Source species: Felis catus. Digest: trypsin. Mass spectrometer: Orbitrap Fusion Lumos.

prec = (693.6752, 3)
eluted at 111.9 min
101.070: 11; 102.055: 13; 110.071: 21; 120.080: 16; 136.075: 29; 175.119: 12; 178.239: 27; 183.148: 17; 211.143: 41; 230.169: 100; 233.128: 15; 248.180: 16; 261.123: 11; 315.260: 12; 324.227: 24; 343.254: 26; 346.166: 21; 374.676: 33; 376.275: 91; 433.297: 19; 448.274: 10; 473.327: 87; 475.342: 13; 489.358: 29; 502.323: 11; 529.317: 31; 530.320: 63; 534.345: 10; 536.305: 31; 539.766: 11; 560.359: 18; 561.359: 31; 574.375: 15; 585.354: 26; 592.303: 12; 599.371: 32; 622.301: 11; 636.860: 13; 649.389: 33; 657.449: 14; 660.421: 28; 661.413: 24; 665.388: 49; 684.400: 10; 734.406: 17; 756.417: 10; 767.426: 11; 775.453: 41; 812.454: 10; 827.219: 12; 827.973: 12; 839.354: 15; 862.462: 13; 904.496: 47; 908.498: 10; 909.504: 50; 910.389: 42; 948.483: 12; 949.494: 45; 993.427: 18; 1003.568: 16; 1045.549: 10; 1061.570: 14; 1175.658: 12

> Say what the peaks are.
* 376.275 = y1 +K(tmt)
* 536.305 = y2 +C(cam)
* 649.389 = y3 +I
* 812.454 = y4 +Y
* 909.504 = y5 +P
* 622.301 = b3 +(tmt)-DYN
* 839.354 = b5 +C(cam)G
* 910.389 = b6 +A
* 993.427 = b7-CH4SO
* 136.075 = Y immonium
* 230.169 = whole tag

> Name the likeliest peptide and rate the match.
(tmt)-DYNC(cam)GAM(ox)LPYIC(cam)K(tmt)
Match confidence: 99%

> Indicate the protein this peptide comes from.
C-type lectin domain-containing protein (LOC101081885, A0ABI7VYN0), residues 249 to 261.

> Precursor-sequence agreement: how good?
Expected m/z 693.6753; deviation -0.2 ppm.